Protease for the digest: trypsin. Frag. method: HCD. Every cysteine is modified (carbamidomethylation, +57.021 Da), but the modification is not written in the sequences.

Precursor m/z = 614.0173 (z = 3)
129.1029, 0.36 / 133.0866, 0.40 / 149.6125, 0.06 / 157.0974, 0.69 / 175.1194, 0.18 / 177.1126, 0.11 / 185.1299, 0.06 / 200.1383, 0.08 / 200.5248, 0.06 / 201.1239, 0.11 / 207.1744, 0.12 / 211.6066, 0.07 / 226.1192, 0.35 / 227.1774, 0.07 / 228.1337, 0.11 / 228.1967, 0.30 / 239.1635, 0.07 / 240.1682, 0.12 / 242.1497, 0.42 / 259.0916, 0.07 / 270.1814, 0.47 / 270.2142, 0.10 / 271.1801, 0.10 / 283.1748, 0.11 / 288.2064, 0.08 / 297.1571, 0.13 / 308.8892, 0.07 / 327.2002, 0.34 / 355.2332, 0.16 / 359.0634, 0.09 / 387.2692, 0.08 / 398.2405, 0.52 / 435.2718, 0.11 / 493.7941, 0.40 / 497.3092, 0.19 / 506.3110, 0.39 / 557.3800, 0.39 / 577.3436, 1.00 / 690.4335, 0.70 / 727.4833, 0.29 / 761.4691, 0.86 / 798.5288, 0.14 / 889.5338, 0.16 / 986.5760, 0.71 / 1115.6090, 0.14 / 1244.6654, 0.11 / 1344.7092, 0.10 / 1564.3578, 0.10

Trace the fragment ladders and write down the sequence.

The precursor, m/z 614.0173 with charge state 3+, has neutral mass 1839.030 Da.

Start at 19.018 (water plus a proton) and follow the y series from the C-terminus:
y1 175.1194: +156.1016 = R
y2 288.2064: +113.0870 = L/I
y3 435.2718: +147.0654 = F
y4 506.3110: +71.0392 = A
y5 577.3436: +71.0326 = A
y6 690.4335: +113.0899 = L/I
y7 761.4691: +71.0356 = A
y8 889.5338: +128.0647 = Q
y9 986.5760: +97.0422 = P
y11 1244.6654: +258.0894 = maybe E + E
The whole peptide (MH+) lies 595.37 above the last y ion, matching an unresolved gap

We read the b series from the N-terminus, starting from a proton (1.007):
b ion 157.0974: +156.0901 = a gap that may be R, or G + V (this step gives no order)
b ion 270.1814: +113.0840 = L/I
b ion 398.2405: +128.0591 = Q
b ion 497.3092: +99.0687 = V

Across the two ladders, b 497.3092 to the complement of y 1244.6654: 99.07 = V

What the steps support is [156.0901]LQVV[258.0894]PQALAAFLR; they leave the rest open. I and L are not distinguished.

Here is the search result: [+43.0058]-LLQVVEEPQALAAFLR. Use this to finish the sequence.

156.0901 = [+43.0058]-L (calculated 156.090)
258.0894 = EE (calculated 258.085)
The whole peptide comes to 1839.025 Da, against 1839.030 measured.

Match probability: 99%
What each peak is: {"y5": 577.3436, "y7": 761.4691, "y9": 986.5760, "y6": 690.4335, "b1": 157.0974, "b3": 398.2405, "b2": 270.1814, "int(LQ)": 242.1497, "y9^2": 493.7941, "y4": 506.3110, "a1": 129.1029, "int(PQ)": 226.1192, "b4": 497.3092, "y1": 175.1194, "y8": 889.5338, "int(PQA)": 297.1571, "y11": 1244.6654, "y3": 435.2718, "int(QV)": 228.1337, "y2-NH3": 271.1801, "y2": 288.2064, "int(QV-CO)": 200.1383, "int(EE)": 259.0916, "int(AL)": 185.1299}